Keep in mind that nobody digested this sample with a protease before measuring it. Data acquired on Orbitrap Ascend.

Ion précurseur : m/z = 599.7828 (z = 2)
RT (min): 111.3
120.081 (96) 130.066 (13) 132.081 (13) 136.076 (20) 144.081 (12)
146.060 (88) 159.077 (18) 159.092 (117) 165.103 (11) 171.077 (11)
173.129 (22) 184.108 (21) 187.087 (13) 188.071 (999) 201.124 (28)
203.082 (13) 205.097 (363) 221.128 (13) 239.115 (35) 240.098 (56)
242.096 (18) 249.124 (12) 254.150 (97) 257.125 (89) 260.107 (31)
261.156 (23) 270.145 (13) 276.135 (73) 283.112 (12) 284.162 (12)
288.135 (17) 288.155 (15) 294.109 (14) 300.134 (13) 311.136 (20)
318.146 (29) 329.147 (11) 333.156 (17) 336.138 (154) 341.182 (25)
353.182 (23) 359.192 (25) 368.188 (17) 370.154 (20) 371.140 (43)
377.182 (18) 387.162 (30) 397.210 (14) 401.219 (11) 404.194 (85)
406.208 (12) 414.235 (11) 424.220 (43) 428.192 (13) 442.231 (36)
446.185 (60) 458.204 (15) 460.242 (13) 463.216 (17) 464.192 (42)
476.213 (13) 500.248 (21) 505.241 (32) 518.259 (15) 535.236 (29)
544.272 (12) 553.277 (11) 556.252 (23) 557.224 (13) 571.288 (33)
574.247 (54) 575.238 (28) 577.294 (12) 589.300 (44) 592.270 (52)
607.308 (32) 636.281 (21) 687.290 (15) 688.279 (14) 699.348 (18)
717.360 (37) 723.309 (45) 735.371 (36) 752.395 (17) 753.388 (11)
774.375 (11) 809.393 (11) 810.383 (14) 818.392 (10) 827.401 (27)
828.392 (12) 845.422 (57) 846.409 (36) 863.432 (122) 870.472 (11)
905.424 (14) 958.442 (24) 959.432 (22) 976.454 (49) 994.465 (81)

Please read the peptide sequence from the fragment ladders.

In neutral form, the 2+ precursor at m/z 599.7828 has a mass of 1197.551 Da.

We read the y series from the C-terminus, starting from water plus a proton (19.018):
y1 205.097: +186.079 = W
y2 336.138: +131.041 = M
y3 464.192: +128.054 = Q
Remaining mass between the last y ion and MH+: 734.37 = a stretch that the mass alone does not identify

Here is the b series, read from the N-terminus and starting from a proton (1.007):
b2 159.077: +158.070 = tentatively A + S, or G + T, order unknown
b4 359.192: +200.115 = tentatively L/I + S, or T + V, order unknown
b5 460.242: +101.050 = T
b6 607.308: +147.066 = F
b7 735.371: +128.063 = Q
b8 863.432: +128.061 = Q
b9 994.465: +131.033 = M
Final b -> MH+ less water: 186.08 = W

Result: [158.070 Da][200.115 Da]TFQQMW, incomplete where a mass is shown.

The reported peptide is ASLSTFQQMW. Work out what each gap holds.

AS weighs 158.069, for the gap of 158.070.
LS weighs 200.116, for the gap of 200.115.
Peptide mass: 1197.549 Da (calculated).

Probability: 99%
Peaks accounted for: [(205.097, "y1"), (336.138, "y2"), (464.192, "y3"), (159.077, "b2"), (359.192, "b4"), (460.242, "b5"), (607.308, "b6"), (735.371, "b7"), (863.432, "b8"), (994.465, "b9"), (187.087, "y1-H2O"), (446.185, "y3-H2O"), (574.247, "y4-H2O"), (254.150, "b3-H2O"), (341.182, "b4-H2O"), (442.231, "b5-H2O"), (589.300, "b6-H2O"), (717.360, "b7-H2O"), (845.422, "b8-H2O"), (846.409, "b8-NH3"), (976.454, "b9-H2O"), (270.145, "int. SLS-H2O"), (288.155, "int. SLS"), (377.182, "int. TFQ"), (404.194, "int. FQQ"), (505.241, "int. TFQQ"), (535.236, "int. FQQM"), (120.081, "Imm-F"), (159.092, "Imm-W")]